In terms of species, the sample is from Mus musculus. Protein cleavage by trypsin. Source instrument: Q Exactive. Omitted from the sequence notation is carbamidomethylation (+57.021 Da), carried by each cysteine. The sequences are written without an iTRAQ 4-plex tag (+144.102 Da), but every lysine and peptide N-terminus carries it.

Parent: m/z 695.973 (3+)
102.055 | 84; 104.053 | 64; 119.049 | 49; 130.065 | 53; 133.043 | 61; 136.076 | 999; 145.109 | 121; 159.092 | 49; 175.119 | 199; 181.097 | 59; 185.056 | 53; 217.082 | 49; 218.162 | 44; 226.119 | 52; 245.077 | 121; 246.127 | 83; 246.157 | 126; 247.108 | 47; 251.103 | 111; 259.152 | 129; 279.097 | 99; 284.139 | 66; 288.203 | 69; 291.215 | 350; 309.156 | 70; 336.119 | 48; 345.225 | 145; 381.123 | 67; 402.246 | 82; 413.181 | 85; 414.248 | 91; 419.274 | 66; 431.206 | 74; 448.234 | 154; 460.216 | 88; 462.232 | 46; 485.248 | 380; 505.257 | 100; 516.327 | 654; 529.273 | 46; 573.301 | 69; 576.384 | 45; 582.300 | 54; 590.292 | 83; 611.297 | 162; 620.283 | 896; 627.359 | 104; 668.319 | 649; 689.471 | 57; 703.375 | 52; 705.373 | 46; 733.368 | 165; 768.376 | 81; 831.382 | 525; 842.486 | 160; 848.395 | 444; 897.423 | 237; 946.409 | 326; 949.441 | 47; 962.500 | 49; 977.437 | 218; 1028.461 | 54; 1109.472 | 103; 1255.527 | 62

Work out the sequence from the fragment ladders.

The precursor, m/z 695.973 with charge state 3+, has neutral mass 2084.897 Da.

y ladder, read from the C-terminal end, beginning with water plus a proton (19.018):
y1 175.119: +156.101 = R
y2 288.203: +113.084 = L/I
y3 448.234: +160.031 = C(+57.02)
y4 611.297: +163.063 = Y
y5 668.319: +57.022 = G
y6 831.382: +163.063 = Y
y7 946.409: +115.027 = D
y8 1109.472: +163.063 = Y
Whole peptide (MH+) minus the last y ion: 976.43 = a gap that this step does not resolve

b series read N-terminus first; origin at a proton (1.007):
b1 246.157: +245.150 = T with the terminal +144.10
b2 345.225: +99.068 = V
b3 505.257: +160.032 = C(+57.02)
b4 620.283: +115.026 = D
b5 733.368: +113.085 = L/I
b6 848.395: +115.027 = D
b7 977.437: +129.042 = E
b9 1255.527: +278.090 = possibly D + Y, or F + M, or M + M(+15.99)

The matched peptide reads TVCDIDEYDYGYCIR and has a calculated mass of 2084.894 Da. Telling L from I takes more than these masses.

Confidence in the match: 99%
Explained peaks: 136.076: imm. Y | 620.283: b4+ | 668.319: y5+ | 831.382: y6+ | 848.395: b6+ | 946.409: y7+ | 977.437: b7+ | 175.119: y1+ | 733.368: b5+ | 611.297: y4+ | 448.234: y3+ | 345.225: b2+ | 246.157: b1+ | 245.077: internal-DE | 145.109: tag ion | 251.103: internal-YD-CO | 1109.472: y8+ | 505.257: b3+ | 279.097: internal-YD | 102.055: imm. E | 431.206: y3-NH3+ | 288.203: y2+ | 381.123: internal-GYC | 1255.527: b9+ | 133.043: imm. C(cam) | 217.082: internal-DE-CO | 336.119: internal-DYG | 949.441: a7+ | 705.373: a5+ | 218.162: a1+